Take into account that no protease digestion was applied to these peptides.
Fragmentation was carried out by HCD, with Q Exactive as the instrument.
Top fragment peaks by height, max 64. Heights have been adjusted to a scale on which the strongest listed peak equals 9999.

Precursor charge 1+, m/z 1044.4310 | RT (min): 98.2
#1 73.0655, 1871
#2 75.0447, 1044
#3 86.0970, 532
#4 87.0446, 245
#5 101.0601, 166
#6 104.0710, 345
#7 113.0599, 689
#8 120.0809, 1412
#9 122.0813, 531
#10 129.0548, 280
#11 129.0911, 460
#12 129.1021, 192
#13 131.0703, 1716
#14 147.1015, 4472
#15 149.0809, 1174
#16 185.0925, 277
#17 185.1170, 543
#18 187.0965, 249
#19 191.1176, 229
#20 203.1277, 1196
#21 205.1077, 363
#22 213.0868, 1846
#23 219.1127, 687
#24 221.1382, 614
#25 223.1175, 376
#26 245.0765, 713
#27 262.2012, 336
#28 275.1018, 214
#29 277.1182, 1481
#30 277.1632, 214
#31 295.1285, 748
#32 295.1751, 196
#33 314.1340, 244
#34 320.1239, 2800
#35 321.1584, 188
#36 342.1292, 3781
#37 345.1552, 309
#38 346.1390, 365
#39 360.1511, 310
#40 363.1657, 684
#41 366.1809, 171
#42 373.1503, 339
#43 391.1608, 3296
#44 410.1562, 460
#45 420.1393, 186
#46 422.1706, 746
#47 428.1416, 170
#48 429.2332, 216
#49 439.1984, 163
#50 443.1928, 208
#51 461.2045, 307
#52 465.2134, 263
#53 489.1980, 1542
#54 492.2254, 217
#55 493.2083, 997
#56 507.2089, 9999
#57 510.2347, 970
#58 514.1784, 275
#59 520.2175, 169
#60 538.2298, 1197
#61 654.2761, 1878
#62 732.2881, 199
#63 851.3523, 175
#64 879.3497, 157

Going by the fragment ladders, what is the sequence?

Neutral mass 1043.424 Da (precursor m/z 1044.4310, 1+).

y series, C-terminal end first, starting from the mass of water plus a proton (19.018):
y2 295.1285: +276.1107 = a gap that could be E + F
y3 410.1562: +115.0277 = D
y4 507.2089: +97.0527 = P
y5 654.2761: +147.0672 = F
Whole peptide (MH+) minus the last y ion: 390.15 = a gap, left open

With a proton (1.007) as the starting point, the b ladder from the N-terminus reads:
b 320.1239: +319.1166 = a gap, left open
b 391.1608: +71.0369 = A
b 538.2298: +147.0690 = F
b 879.3497: +341.1199 = a gap, left open
Mass difference, last b ion to MH+ minus H2O: 147.07 = F

The complement of y 295.1285 lies 129.04 from b 879.3497: E

These singly charged ions give only part of the sequence: <gap 319.1166>AFPDEF.

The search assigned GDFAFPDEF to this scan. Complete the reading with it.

- GDF: calculated 319.117, observed 319.1166
Total: 1043.424 Da calculated, 1043.424 Da from the precursor.

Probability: 99%
Assigned peaks: [(295.1285, "y(2)"), (410.1562, "y(3)"), (507.2089, "y(4)"), (654.2761, "y(5)"), (320.1239, "b(3)"), (391.1608, "b(4)"), (538.2298, "b(5)"), (879.3497, "b(8)"), (277.1182, "y(2)-H2O"), (489.1980, "y(4)-H2O"), (373.1503, "b(4)-H2O"), (520.2175, "b(5)-H2O"), (363.1657, "a(4)"), (510.2347, "a(5)"), (851.3523, "a(8)"), (185.0925, "PD-CO internal"), (191.1176, "FA-CO internal"), (213.0868, "PD internal"), (219.1127, "FA internal"), (245.0765, "DE internal"), (342.1292, "PDE internal"), (366.1809, "FAF internal"), (120.0809, "immonium F")]